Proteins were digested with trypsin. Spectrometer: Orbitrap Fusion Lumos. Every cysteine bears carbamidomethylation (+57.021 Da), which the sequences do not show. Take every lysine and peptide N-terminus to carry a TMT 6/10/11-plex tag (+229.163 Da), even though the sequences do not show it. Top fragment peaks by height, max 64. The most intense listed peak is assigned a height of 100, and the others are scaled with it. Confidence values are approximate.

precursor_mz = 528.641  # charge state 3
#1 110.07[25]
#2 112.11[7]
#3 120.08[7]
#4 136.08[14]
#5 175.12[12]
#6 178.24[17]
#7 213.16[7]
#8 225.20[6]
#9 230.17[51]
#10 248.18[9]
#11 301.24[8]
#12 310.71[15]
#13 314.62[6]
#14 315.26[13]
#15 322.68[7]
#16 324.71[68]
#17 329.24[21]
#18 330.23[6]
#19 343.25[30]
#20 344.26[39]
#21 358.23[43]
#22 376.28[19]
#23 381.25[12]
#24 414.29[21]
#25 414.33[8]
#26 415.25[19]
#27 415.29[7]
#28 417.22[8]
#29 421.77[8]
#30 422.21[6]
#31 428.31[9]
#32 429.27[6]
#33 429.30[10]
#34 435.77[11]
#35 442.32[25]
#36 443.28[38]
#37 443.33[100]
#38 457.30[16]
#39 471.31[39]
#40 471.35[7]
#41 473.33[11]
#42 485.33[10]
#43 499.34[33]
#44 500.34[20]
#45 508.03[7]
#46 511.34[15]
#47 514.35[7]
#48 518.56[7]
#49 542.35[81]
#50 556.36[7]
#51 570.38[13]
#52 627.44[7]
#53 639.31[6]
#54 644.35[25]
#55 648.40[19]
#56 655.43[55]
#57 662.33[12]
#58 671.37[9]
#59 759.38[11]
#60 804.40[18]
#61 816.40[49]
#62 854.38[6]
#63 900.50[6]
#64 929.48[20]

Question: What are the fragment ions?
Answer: 175.12 (y1 +R), 417.22 (y3 +NQ), 644.35 (y5 +NI), 759.38 (y6 +D), 816.40 (y7 +G), 929.48 (y8 +I), 358.23 (b1 +Q), 471.31 (b2 +L), 542.35 (b3 +A), 655.43 (b4 +I), 330.23 (a1), 514.35 (a3), 627.44 (a4), 230.17 (cleaved tag)

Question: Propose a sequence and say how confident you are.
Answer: QLAIIGDNINQR
Posterior probability: 99%

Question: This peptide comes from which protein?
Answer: BCL2 antagonist/killer 1 (BAK1, A0ABI7ZYD8), residues 77 to 88.

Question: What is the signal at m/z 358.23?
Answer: Peak at m/z 358.23, assigned b1: the first residue (Q), charge 1+.

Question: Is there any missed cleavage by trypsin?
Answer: No.

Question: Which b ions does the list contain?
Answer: b1, b2, b3 and b4.